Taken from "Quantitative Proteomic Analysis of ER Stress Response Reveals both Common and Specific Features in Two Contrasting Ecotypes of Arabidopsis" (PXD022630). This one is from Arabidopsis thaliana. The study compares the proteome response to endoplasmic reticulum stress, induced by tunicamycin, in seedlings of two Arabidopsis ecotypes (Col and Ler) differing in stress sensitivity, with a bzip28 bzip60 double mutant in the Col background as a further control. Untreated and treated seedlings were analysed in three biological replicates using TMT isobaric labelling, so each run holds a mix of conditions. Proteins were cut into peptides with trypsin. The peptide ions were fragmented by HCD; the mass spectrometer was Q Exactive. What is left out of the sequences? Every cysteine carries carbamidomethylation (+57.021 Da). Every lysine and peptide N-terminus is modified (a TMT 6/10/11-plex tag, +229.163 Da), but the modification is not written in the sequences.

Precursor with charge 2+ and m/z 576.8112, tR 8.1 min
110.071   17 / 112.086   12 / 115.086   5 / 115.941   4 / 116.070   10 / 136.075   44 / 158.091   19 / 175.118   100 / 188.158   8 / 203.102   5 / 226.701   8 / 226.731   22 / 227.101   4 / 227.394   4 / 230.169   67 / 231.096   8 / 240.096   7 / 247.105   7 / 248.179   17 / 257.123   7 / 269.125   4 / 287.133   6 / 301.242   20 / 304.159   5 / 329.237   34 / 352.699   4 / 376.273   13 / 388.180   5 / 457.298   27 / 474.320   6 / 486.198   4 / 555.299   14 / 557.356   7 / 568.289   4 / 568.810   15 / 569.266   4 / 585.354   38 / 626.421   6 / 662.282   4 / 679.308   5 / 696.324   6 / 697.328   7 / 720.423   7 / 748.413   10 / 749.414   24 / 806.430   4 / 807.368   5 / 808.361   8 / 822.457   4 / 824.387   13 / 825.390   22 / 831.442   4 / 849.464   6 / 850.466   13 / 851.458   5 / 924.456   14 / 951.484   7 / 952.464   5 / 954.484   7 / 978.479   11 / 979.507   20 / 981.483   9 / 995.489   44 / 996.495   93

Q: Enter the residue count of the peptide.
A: Residue count: 7.

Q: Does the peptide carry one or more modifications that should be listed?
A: No, there is none to report.

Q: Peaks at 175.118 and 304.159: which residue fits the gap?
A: The spacing of 129.041 matches glutamate (E), whose residue mass is 129.043.

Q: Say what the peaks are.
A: imm. R-NH3 112.086 | imm. Y 136.075 | y1-NH3 158.091 | y1 175.118 | tag ion 230.169 | y2-NH3 287.133 | a1 301.242 | y2 304.159 | b1 329.237 | y3-NH3 388.180 | b2 457.298 | a3 557.356 | b3 585.354 | y5-NH3 679.308 | y5 696.324 | a4 720.423 | b4 748.413 | y6-NH3 807.368 | y6 824.387 | b5-H2O 831.442 | b5 849.464

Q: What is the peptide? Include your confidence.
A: VQQYTER (confidence 0.99)

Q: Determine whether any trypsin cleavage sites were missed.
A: No missed sites.

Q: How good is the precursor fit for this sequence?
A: The calculated m/z is 576.8142, so the error is -5.1 ppm.

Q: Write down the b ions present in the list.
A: b1, b2, b3, b4 and b5.